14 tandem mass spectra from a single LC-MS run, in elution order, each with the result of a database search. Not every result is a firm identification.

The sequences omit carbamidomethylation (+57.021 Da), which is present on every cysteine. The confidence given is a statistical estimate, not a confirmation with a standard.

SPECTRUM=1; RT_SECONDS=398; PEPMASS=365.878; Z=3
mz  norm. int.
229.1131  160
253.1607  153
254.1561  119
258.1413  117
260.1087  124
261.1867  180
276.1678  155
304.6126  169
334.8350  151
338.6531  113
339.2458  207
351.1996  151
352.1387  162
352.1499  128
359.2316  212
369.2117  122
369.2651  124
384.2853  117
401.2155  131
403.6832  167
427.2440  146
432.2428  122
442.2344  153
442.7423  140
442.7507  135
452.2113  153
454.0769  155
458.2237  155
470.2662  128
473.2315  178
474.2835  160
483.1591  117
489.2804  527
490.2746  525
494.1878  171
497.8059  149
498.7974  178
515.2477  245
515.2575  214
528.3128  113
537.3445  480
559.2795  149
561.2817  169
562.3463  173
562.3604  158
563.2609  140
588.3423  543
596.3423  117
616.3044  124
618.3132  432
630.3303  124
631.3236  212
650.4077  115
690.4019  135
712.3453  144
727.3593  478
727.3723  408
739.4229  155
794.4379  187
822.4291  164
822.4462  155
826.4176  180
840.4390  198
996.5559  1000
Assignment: VIRPATGPER
Assignment confidence: 95%
Source protein: Urocanate hydratase (hutU, Q9A9M1) | Taxon: Caulobacter vibrioides
Peak labels: y3+ 401.2155 | y5+ 559.2795 | y6+ 630.3303 | y7+ 727.3723 | y8++ 442.2344 | y9+ 996.5559 | b3+ 369.2651 | b5+ 537.3445 | y9-NH3++ 490.2746

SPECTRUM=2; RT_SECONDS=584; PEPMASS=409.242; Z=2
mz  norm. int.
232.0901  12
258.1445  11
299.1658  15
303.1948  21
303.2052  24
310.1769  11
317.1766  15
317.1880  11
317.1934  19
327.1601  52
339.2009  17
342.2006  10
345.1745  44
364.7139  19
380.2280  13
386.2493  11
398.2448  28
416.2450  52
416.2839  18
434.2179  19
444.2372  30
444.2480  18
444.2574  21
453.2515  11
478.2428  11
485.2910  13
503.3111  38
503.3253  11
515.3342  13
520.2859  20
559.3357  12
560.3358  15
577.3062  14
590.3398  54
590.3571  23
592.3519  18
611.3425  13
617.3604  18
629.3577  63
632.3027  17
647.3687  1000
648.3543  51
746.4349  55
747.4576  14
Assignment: AVGSSLVGK
Assignment confidence: 99%
Source protein: Outer membrane chaperone Skp (B7Z12_15455, A0A258CZH6) | Taxon: Caulobacter vibrioides
Peak labels: y3+ 303.2052 | y4+ 416.2839 | y5+ 503.3253 | y6+ 590.3571 | y7+ 647.3687 | y8+ 746.4349 | y7-H2O+ 629.3577 | y8-H2O++ 364.7139 | int GSSL 345.1745

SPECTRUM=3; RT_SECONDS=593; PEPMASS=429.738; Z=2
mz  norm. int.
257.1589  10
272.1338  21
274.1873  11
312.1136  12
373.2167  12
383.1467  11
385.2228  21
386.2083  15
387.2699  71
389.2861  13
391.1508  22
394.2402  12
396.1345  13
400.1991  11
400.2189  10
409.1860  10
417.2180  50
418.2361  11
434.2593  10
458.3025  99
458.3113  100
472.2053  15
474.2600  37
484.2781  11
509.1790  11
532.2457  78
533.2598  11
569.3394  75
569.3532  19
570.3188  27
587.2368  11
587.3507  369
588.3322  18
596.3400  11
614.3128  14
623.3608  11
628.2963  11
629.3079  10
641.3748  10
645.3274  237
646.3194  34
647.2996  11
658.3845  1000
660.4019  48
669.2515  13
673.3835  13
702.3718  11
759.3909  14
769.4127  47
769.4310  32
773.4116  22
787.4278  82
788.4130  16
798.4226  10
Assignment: AEAEALVR
Assignment confidence: 99%
Peak labels: y2+ 274.1873 | y3+ 387.2699 | y4+ 458.3113 | y5+ 587.3507 | y6+ 658.3845 | y7+ 787.4278 | b5+ 472.2053 | y2-NH3+ 257.1589 | y5-H2O+ 569.3394 | y5-NH3+ 570.3188 | y7-H2O+ 769.4127

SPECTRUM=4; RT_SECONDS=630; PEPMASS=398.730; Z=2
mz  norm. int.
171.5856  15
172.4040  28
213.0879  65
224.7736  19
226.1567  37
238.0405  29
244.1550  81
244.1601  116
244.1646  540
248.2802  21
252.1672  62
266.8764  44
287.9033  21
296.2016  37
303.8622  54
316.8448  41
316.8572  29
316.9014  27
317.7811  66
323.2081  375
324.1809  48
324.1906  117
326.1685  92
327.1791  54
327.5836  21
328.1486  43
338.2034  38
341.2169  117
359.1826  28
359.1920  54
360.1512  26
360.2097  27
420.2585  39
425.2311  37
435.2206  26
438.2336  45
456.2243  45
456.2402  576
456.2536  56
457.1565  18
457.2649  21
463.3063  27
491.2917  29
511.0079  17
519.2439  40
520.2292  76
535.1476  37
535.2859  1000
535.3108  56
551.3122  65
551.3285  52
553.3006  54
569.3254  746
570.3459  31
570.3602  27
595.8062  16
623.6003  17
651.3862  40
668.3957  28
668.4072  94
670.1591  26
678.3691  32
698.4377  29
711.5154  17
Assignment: QVLPDPK
Assignment confidence: 99%
Source protein: Small ribosomal subunit protein uS7 (rpsG, Q9A3K3) | Taxon: Caulobacter vibrioides
Peak labels: y2+ 244.1646 | y3+ 359.1920 | y4+ 456.2402 | y5+ 569.3254 | y6+ 668.3957 | b3+ 341.2169 | b5+ 553.3006 | y4-H2O+ 438.2336 | y5-H2O+ 551.3122 | b3-H2O+ 323.2081 | b3-NH3+ 324.1906 | b4-H2O+ 420.2585 | b5-H2O+ 535.2859 | int PD 213.0879 | int LPD 326.1685

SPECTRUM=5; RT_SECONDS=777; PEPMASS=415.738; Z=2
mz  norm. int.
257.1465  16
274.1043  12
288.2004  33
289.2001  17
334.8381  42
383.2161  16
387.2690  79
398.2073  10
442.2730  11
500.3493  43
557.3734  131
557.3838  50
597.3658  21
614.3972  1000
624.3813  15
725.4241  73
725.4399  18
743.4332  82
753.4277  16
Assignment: SEGGLVLR
Assignment confidence: 99%
Source protein: OmpA-related protein (CC_0925, Q9A9P9) | Taxon: Caulobacter vibrioides
Peak labels: y2+ 288.2004 | y3+ 387.2690 | y4+ 500.3493 | y5+ 557.3734 | y6+ 614.3972 | y7+ 743.4332 | b3+ 274.1043 | y6-NH3+ 597.3658 | y7-H2O+ 725.4241

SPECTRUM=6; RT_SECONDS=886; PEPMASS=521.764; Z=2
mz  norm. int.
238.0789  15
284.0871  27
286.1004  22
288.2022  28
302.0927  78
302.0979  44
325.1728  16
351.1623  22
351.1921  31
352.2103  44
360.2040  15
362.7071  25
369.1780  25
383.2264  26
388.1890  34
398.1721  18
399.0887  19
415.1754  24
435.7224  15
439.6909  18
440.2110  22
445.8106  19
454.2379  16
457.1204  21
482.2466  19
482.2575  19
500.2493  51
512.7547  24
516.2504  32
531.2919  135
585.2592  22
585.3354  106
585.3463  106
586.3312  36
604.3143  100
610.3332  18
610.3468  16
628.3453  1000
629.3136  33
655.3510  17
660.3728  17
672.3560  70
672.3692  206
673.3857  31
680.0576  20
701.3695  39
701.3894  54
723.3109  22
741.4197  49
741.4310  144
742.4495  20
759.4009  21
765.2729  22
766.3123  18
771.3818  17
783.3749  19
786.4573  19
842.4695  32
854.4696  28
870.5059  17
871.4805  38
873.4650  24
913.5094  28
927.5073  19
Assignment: GDELPPGVMK
Assignment confidence: 90%
Source protein: DNA-directed RNA polymerase subunit beta (rpoB, Q9AAU2) | Taxon: Caulobacter vibrioides
Peak labels: y5+ 531.2919 | y6+ 628.3453 | y7+ 741.4310 | b3+ 302.0979 | b4+ 415.1754 | y7-NH3++ 362.7071 | b3-H2O+ 284.0871 | parent-H2O++ 512.7547

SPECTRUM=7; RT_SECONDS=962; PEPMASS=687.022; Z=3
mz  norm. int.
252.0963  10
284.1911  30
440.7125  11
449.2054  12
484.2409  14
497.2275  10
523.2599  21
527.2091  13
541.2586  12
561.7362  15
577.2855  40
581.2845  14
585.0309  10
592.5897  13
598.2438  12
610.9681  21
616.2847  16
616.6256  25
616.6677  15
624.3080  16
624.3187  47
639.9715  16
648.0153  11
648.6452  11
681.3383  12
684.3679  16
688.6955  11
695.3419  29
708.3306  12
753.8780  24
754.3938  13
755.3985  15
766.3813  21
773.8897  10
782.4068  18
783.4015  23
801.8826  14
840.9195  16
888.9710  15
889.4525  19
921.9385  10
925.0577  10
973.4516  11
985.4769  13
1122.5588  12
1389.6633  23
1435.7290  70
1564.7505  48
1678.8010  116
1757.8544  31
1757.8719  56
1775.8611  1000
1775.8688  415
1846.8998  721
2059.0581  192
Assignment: VIAPDGAADKIQNAATGQYR
Assignment confidence: 99%
Peak labels: y4+ 523.2599 | y5+ 624.3080 | y6+ 695.3419 | y7+ 766.3813 | y8++ 440.7125 | y14++ 753.8780 | y15++ 782.4068 | y16+ 1678.8010 | y17+ 1775.8688 | y18+ 1846.8998 | b15+ 1435.7290 | y3-NH3+ 449.2054 | y15-NH3++ 773.8897 | y17-H2O+ 1757.8544 | parent-NH3+++ 681.3383 | parent+ 2059.0581 | int PDGAAD 527.2091

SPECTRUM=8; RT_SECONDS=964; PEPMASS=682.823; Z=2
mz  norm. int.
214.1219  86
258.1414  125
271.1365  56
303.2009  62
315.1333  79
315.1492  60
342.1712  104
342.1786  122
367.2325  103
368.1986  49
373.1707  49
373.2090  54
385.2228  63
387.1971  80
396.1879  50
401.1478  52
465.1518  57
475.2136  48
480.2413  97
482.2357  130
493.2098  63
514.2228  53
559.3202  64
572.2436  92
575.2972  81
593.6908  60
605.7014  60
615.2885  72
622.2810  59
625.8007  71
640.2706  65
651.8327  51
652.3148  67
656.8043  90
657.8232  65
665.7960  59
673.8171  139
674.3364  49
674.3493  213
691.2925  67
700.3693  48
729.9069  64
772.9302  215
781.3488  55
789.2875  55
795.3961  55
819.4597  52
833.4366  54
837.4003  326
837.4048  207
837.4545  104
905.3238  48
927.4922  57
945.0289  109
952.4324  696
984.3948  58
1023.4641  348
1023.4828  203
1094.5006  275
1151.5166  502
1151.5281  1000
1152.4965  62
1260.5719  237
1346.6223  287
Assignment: NVGAADYDDVGLR
Assignment confidence: 99%
Peak labels: y5+ 559.3202 | y6+ 674.3493 | y7+ 837.4048 | y8+ 952.4324 | y9+ 1023.4828 | y10+ 1094.5006 | y11+ 1151.5281 | y12++ 625.8007 | b2+ 214.1219 | b3+ 271.1365 | b4+ 342.1786 | b7+ 691.2925 | b5-NH3+ 396.1879 | parent-H2O++ 673.8171

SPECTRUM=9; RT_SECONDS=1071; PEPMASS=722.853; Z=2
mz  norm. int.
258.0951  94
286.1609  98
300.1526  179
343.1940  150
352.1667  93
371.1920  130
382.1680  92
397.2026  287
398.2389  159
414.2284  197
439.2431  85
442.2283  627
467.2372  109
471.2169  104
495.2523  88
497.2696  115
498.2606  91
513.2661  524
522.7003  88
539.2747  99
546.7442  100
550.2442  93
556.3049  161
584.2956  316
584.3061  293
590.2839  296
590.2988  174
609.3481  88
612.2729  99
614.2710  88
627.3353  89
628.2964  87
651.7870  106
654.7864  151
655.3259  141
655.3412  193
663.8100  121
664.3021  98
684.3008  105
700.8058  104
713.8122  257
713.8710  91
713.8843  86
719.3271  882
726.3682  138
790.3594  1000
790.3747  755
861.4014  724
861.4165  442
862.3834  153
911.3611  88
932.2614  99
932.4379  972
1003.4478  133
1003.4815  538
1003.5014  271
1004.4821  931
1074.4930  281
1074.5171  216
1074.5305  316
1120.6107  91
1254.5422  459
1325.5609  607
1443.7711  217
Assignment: AADLAAAAAEASDAAR
Assignment confidence: 90%
Peak labels: y6+ 590.2839 | y7+ 719.3271 | y8+ 790.3747 | y9+ 861.4014 | y10+ 932.4379 | y11+ 1003.4815 | y12+ 1074.5171 | b4+ 371.1920 | b5+ 442.2283 | b6+ 513.2661 | b7+ 584.3061 | b8+ 655.3412 | b9+ 726.3682 | b6-H2O+ 495.2523 | a7+ 556.3049 | int ADL 300.1526

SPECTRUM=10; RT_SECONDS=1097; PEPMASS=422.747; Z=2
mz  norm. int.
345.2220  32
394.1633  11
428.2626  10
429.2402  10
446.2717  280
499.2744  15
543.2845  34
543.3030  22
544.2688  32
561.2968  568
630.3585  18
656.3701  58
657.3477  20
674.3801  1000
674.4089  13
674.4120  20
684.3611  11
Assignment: GILDTGLR
Assignment confidence: 99%
Source protein: Polyribonucleotide nucleotidyltransferase (pnp, Q9AC32) | Taxon: Caulobacter vibrioides
Peak labels: y3+ 345.2220 | y4+ 446.2717 | y5+ 561.2968 | y6+ 674.3801 | y4-H2O+ 428.2626 | y4-NH3+ 429.2402 | y5-H2O+ 543.2845 | y5-NH3+ 544.2688 | y6-H2O+ 656.3701 | y6-NH3+ 657.3477

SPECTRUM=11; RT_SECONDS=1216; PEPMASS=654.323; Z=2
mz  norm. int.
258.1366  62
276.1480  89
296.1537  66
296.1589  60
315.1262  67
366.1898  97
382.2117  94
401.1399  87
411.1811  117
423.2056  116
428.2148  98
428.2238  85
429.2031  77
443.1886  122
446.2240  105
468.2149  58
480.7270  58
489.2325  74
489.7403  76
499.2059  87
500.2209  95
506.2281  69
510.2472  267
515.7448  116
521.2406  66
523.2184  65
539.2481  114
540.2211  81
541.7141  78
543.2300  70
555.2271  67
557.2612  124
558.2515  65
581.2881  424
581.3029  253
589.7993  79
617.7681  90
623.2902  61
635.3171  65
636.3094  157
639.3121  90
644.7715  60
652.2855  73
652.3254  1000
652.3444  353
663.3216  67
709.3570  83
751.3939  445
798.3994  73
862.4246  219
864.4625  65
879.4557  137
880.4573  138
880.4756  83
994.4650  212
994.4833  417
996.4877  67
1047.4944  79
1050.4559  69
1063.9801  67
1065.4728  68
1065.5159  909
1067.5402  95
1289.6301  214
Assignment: ELADQVAASFEK
Assignment confidence: 99%
Peak labels: y4+ 510.2472 | y5+ 581.2881 | y6+ 652.3254 | y7+ 751.3939 | y8+ 879.4557 | y9+ 994.4833 | y10+ 1065.5159 | y11++ 589.7993 | b4+ 429.2031 | b5+ 557.2612 | b8+ 798.3994 | y8-NH3+ 862.4246 | y9-NH3++ 489.2325 | y10-H2O+ 1047.4944 | b3-H2O+ 296.1589 | b4-H2O+ 411.1811 | b5-H2O+ 539.2481 | b5-NH3+ 540.2211 | b7-H2O+ 709.3570 | int ADQ 315.1262 | int LADQ 428.2148 | y8+ M+1 880.4573

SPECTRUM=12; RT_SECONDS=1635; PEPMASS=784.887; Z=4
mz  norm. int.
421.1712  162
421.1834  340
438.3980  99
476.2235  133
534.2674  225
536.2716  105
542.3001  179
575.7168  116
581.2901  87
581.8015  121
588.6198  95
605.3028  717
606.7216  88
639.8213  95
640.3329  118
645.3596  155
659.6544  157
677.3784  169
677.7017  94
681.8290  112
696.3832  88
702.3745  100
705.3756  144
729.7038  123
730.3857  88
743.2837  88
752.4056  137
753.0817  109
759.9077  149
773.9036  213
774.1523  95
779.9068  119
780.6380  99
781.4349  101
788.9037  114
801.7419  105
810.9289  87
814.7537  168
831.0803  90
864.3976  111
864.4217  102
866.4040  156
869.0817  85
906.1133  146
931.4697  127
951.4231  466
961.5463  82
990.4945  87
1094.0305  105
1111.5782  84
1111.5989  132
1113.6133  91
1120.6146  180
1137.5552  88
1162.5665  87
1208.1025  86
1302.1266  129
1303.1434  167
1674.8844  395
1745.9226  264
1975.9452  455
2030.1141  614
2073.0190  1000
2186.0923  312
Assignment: GLDAEIRDHTGLPVTVADDPLSCVALGCGK
Assignment confidence: 90%
Source protein: Cell shape-determining protein MreB (mreB, A0A0H3C7V4) | Taxon: Caulobacter vibrioides
Peak labels: y4+ 421.1834 | y5+ 534.2674 | y6+ 605.3028 | y8+ 864.3976 | y9+ 951.4231 | y9++ 476.2235 | y11++ 581.2901 | b12++ 639.8213 | b16+ 1674.8844 | b17+ 1745.9226 | b19+ 1975.9452 | b20+ 2073.0190 | b21+ 2186.0923 | b25++ 1302.1266 | b26+++ 906.1133 | b15-NH3++ 779.9068 | b23-H2O++ 1208.1025 | parent-NH3++++ 780.6380

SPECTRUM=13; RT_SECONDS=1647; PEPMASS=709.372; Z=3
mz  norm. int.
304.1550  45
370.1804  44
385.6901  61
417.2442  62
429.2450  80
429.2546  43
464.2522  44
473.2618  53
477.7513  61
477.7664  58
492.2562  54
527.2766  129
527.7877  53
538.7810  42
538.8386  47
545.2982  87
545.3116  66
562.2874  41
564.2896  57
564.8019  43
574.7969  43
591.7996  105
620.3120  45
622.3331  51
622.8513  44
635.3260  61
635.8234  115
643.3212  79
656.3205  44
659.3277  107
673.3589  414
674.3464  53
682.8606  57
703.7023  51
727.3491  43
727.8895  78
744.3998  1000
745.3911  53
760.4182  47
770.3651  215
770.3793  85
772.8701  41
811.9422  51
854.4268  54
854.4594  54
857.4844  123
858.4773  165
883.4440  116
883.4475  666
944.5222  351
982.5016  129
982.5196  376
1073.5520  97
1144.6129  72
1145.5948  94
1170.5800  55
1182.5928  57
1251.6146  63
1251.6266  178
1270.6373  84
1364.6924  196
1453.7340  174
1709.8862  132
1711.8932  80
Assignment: KPETDAQLVAESIAQQLER
Assignment confidence: 99%
Source protein: Small ribosomal subunit protein uS3 (rpsC, Q9A8U7) | Taxon: Caulobacter vibrioides
Peak labels: y3+ 417.2442 | y4+ 545.2982 | y5+ 673.3589 | y6+ 744.3998 | y7+ 857.4844 | y7++ 429.2450 | y8+ 944.5222 | y9+ 1073.5520 | y10+ 1144.6129 | y11++ 622.3331 | b7+ 770.3651 | b7++ 385.6901 | b8+ 883.4475 | b9+ 982.5196 | b10++ 527.2766 | b11+ 1182.5928 | b11++ 591.7996 | b12++ 635.3260 | b14+ 1453.7340 | b16+ 1709.8862 | y8-NH3++ 464.2522 | y10-NH3++ 564.2896 | b12-H2O+ 1251.6266 | b13-H2O+ 1364.6924 | b13-H2O++ 682.8606 | parent-NH3+++ 703.7023

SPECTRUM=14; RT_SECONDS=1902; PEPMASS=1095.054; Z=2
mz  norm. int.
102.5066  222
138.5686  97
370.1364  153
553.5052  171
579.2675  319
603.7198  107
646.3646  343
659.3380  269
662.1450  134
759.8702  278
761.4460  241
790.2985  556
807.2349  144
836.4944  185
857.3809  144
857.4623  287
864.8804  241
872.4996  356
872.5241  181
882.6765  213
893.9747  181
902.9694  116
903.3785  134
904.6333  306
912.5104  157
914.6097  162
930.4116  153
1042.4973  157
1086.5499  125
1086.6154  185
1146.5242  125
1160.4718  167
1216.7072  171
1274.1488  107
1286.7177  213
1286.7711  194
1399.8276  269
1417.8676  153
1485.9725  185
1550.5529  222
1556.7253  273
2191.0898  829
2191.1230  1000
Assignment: TDSGQDWIAETIIIATGAQAK
Assignment confidence: 60%
Peak labels: y7+ 646.3646 | y9+ 872.5241 | y13+ 1286.7177 | y14+ 1399.8276 | b7+ 790.2985 | b8+ 903.3785 | parent-NH3++ 1086.5499

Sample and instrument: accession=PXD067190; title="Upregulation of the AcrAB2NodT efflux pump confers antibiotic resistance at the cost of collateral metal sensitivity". Derived from Caulobacter vibrioides. Sample conditions: material: whole cells (total protein fraction). The proteins had been digested by trypsin. The data come from timsTOF Pro.